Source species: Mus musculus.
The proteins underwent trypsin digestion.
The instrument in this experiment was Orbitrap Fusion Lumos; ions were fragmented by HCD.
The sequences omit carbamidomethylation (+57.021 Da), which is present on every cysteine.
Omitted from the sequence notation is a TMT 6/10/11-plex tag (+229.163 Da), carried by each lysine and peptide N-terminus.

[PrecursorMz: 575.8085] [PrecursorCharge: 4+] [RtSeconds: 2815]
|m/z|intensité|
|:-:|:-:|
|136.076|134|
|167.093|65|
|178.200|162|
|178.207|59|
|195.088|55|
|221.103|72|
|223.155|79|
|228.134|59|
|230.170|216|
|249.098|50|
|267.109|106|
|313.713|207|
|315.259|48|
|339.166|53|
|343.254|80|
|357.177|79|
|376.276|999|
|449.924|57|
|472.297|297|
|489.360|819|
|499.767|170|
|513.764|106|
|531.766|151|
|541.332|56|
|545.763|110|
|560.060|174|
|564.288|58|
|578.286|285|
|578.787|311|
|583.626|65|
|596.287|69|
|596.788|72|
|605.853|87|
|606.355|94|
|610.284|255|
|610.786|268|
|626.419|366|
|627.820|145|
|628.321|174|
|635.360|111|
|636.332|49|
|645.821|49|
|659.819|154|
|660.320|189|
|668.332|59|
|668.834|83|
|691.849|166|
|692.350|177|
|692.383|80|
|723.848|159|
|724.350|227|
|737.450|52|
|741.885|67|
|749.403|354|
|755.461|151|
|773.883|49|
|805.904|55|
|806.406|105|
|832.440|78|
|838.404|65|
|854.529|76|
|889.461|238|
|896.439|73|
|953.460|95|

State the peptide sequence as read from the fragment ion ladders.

The precursor at m/z 575.8085, charge 4+, has a neutral mass of 2299.205 Da.

y series read C-terminus first; origin at water plus a proton (19.018):
y1 376.276: +357.258 = K(+229.16)
y2 489.360: +113.084 = L/I
y3 626.419: +137.059 = H
y4 755.461: +129.042 = E
y5 854.529: +99.068 = V
Delta (MH+ - last y): 1445.68 = residues left unassigned

The b ladder begins at 1.007 (a proton) and is read from the N-terminus:
b1 343.254: +342.247 = L/I with the terminal +229.16
b2 472.297: +129.043 = E
b3 635.360: +163.063 = Y
b4 692.383: +57.023 = G
b5 749.403: +57.020 = G
b6 896.439: +147.036 = M(+15.99)
b7 953.460: +57.021 = G

Across the two ladders, b 953.460 to the complement of y 854.529: 493.23 = residues left unassigned

What the steps support is LEYGGM[+15.9949]G[493.23 Da]VEHLK; they leave the rest open. Any L could be I.

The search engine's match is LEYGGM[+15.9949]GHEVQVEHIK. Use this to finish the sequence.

493.23 = HEVQ (calculated 493.228)
Peptide mass: 2299.204 Da (calculated).

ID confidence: very strong, 99%
Ion assignments:
y_1: 376.28
y_2: 489.36
y_3: 626.42
y_3++: 313.71
y_4: 755.46
y_5: 854.53
y_7++: 541.33
y_8++: 605.85
y_9+++: 449.92
b_1: 343.25
b_2: 472.30
b_3: 635.36
b_4: 692.38
b_5: 749.40
b_6: 896.44
b_7: 953.46
b_8++: 545.76
b_9++: 610.28
b_10++: 659.82
b_11++: 723.85
y_4-H2O: 737.45
b_6-CH4SO: 832.44
b_7-CH4SO: 889.46
a_1: 315.26
internal-GH-CO: 167.09
internal-GH: 195.09
internal-VQ: 228.13
internal-HE-H2O: 249.10
internal-HE: 267.11
internal-EVQ-H2O: 339.17
internal-EVQ: 357.18
Imm-Y: 136.08
cleaved tag: 230.17
y_8++ isotope: 606.36
b_9++ isotope: 610.79
b_10++ isotope: 660.32
b_11++ isotope: 724.35